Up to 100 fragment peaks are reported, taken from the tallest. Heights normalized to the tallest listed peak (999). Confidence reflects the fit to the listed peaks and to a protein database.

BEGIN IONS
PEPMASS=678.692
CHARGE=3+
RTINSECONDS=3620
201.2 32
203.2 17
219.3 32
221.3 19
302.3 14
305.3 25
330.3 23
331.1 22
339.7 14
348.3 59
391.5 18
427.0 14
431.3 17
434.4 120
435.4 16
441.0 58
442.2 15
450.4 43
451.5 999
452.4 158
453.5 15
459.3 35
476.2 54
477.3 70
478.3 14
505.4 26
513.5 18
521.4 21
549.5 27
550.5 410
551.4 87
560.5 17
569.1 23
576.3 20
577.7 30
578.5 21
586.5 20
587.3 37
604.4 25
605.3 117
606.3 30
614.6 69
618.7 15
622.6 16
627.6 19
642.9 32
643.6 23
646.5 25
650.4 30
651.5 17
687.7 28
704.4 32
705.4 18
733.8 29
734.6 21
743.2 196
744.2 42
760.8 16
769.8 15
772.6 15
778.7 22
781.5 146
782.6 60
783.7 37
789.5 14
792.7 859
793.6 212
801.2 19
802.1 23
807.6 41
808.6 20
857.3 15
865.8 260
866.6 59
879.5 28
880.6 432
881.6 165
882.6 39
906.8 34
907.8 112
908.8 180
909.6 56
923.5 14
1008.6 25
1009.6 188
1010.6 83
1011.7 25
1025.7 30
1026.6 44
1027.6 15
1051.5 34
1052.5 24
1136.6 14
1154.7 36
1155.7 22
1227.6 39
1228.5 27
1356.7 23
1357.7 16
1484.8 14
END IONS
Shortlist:
1. [+304.2054]-ESM[+15.9949]LVEW[+31.9898]EQVK[+304.2054] - 0.90
Modifications: an iTRAQ 8-plex tag on the N-terminus, oxidation on M3, dioxidation on W7 and an iTRAQ 8-plex tag on K11; Chemical formula: C75[13C]14H144N20[15N]2O29S; Calculated monoisotopic mass: 2033.0601 Da; Cleavages seen: 9 of 10; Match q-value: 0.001; Measured neutral mass: 2033.054 Da; Order not shown by the fragments: M3-L4
Peak annotations: 451.5 is y1 +K[+304.2054], 550.5 is y2 +V, 807.6 is y4 +EQ, 1025.7 is y5 +W[+31.9898], 1154.7 is y6 +E, 434.4 is b1 +[+304.2054]-E, 521.4 is b2 +S, 781.5 is b4 +M[+15.9949]L, 880.6 is b5 +V, 441.0 is b5(2+), 1009.6 is b6 +E, 1227.6 is b7 +W[+31.9898], 1356.7 is b8 +E, 1484.8 is b9 +Q, 743.2 is b9(2+), 792.7 is b10(2+) +V, 1008.6 is y5-NH3, 650.4 is b3-H2O, 605.3 is b7-H2O(2+), 435.4 is b1 13C, 452.4 is y1 13C, 551.4 is y2 13C, 782.6 is b4 13C, 808.6 is y4 13C, 881.6 is b5 13C, 1010.6 is b6 13C, 1155.7 is y6 13C, 1228.5 is b7 13C, 1357.7 is b8 13C

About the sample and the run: Biological source: Rattus rattus. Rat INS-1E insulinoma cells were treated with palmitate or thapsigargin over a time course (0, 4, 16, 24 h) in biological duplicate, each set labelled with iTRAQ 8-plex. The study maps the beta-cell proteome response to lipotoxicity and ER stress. Sample conditions: material: INS-1E insulinoma cells; strain: INS-1E. Protein cleavage by trypsin. Note that the data were acquired on LTQ Orbitrap Velos with CID fragmentation. The fragment scans are low resolution (about ±0.5 m/z).